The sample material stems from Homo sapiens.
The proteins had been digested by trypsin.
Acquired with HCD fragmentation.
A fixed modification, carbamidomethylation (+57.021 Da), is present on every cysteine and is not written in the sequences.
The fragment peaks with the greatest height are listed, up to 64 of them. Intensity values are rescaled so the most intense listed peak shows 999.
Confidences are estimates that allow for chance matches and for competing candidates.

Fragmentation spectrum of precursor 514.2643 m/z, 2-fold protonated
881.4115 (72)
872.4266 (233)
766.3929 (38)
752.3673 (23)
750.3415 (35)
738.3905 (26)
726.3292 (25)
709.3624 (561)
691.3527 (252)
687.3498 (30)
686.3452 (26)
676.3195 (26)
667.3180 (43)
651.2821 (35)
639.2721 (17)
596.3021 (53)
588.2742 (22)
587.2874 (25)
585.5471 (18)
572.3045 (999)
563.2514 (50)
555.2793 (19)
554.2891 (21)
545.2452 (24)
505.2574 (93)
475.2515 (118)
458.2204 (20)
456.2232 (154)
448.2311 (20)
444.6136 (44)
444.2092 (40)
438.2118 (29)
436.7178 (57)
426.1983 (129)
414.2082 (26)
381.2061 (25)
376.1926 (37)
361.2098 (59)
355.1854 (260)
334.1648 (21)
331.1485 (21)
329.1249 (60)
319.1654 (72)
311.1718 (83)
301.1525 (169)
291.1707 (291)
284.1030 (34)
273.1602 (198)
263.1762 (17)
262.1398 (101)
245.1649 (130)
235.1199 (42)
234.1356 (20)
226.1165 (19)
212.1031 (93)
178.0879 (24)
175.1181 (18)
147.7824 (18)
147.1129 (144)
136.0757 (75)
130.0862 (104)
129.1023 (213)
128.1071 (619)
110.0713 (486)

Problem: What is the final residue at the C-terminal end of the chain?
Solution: Lysine (K)

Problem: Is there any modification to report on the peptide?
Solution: Yes, it bears acetylation on the N-terminus.

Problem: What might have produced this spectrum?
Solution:
1) (+42.01)-IYHPNVDK: 99%

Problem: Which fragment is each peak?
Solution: 110.0713 [immonium H]; 128.1071 [a1]; 129.1023 [y1-H2O]; 130.0862 [y1-NH3]; 136.0757 [immonium Y]; 147.1129 [y1]; 212.1031 [internal PN]; 235.1199 [internal HP]; 262.1398 [y2]; 291.1707 [a2]; 301.1525 [b2-H2O]; 311.1718 [internal PNV]; 319.1654 [b2]; 334.1648 [b5²⁺]; 355.1854 [y6²⁺]; 361.2098 [y3]; 426.1983 [internal PNVD]; 436.7178 [y7²⁺]; 438.2118 [b3-H2O]; 448.2311 [internal HPNV]; 456.2232 [b3]; 458.2204 [y4-NH3]; 475.2515 [y4]; 505.2574 [precursor-H2O²⁺]; 554.2891 [y5-H2O]; 555.2793 [y5-NH3]; 572.3045 [y5]; 667.3180 [b5]; 691.3527 [y6-H2O]; 709.3624 [y6]; 738.3905 [a6]; 766.3929 [b6]; 872.4266 [y7]; 881.4115 [b7]

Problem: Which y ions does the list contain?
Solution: y1, y2, y3, y4, y5, y6 and y7.

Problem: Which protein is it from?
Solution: Ubiquitin-conjugating enzyme E2 N (UBE2N, P61088), residues 75 to 82; number of other genes with the same peptide: 1.

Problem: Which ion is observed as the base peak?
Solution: The m/z 572.3045 peak is y5, meaning the last 5 residues (PNVDK), charge 1+.

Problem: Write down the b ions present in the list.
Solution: b2, b3, b5, b6 and b7.